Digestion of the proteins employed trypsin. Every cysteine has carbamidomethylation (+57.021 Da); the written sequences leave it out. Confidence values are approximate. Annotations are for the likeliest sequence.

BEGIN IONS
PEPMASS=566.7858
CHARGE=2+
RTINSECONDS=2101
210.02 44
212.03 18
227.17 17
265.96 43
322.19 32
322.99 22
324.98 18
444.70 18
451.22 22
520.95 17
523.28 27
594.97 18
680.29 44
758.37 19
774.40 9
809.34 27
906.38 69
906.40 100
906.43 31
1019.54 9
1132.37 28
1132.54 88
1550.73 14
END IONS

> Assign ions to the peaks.
y2 +FR 322.19
y3 +E 451.22
y5 +ND 680.29
y6 +E 809.34
y7 +P 906.40
b2 +LL 227.17
y7-H2O^2+ 444.70

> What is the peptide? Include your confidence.
1. LLPENDEFR (very high, 99%)